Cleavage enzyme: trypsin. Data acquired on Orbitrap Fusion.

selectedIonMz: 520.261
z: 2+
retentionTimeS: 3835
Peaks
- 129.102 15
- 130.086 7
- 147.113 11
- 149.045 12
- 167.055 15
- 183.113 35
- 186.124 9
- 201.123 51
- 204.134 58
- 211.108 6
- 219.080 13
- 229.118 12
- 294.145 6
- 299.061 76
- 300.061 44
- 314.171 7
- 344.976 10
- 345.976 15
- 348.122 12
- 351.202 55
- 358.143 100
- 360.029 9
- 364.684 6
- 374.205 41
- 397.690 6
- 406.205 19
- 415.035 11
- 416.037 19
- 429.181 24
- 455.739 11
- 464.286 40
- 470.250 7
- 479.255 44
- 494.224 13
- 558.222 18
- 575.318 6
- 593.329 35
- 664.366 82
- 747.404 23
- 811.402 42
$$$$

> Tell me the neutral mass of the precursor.
From (m/z − 1.00728) × 2 we get 1038.507 Da.

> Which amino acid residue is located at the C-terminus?
Lysine [K].

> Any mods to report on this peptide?
Yes, report oxidation on M3.

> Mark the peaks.
b3-H2O 358.14, y6 664.37, y2 204.13, y3 351.20, a2 201.12, y7 811.40, y7-CH4SO 2+ 374.21, y4 464.29, y5 593.33, b4-H2O 429.18, y7-CH4SO 747.40, y7 2+ 406.21, b5-H2O 558.22, y1-H2O 129.10, int(M[Oxidation]A) 219.08, b2 229.12, int(M[Oxidation]AE) 348.12, y8 2+ 455.74, y1 147.11, y2-H2O 186.12, int(AEL) 314.17, y1-NH3 130.09, y5-H2O 575.32, y7-NH3 2+ 397.69, b2-H2O 211.11

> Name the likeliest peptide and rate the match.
{"EVM[Oxidation]AELFGK": "99%"}

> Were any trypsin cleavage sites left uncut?
Zero.

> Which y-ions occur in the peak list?
y1, y2, y3, y4, y5, y6, y7 and y8.

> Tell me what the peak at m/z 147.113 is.
Assignment for m/z 147.113: y1, i.e. the last residue (K), charge 1+.